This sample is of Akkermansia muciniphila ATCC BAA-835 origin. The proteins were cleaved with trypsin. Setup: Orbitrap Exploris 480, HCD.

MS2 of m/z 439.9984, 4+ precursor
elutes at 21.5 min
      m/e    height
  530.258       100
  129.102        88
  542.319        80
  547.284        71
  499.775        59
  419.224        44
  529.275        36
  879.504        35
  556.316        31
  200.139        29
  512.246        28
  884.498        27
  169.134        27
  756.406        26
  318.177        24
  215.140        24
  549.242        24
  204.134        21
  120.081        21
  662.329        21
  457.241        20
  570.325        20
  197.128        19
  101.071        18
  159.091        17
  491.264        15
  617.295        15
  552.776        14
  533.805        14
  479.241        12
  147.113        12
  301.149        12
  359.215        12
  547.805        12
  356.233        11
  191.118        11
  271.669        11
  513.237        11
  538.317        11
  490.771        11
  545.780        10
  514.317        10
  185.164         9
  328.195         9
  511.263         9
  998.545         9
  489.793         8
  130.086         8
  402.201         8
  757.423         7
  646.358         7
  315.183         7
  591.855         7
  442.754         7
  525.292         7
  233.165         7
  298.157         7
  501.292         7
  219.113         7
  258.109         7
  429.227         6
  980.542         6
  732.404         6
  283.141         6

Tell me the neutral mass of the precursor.
Evaluating 4 × (m/z − 1.00728) gives 1755.964 Da.

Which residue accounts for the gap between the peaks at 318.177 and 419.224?
The distance between the peaks is 101.047, which fits the residue mass of threonine (T), 101.048.

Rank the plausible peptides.
AKQEIWKNIVQTNGK (confidence 0.99)

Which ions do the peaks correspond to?
  530.258 y5-NH3
  129.102 y1-H2O
  547.284 y5
  499.775 b8++
  419.224 y4
  529.275 y5-H2O
  556.316 b9++
  200.139 b2
  884.498 b7
  756.406 b6
  318.177 y3
  204.134 y2
  457.241 b4
  570.325 b5
  101.071 immonium Q
  159.091 immonium W
  491.264 b8-NH3++
  147.113 y1
  301.149 y3-NH3
  547.805 b9-NH3++
  490.771 b8-H2O++
  328.195 b3
  998.545 b8
  130.086 y1-NH3
  402.201 y4-NH3
  646.358 y6
  315.183 int WK
  442.754 b7++
  501.292 y9++
  258.109 int QE
  429.227 int WKN
  980.542 b8-H2O

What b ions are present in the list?
b2, b3, b4, b5, b6, b7, b8 and b9.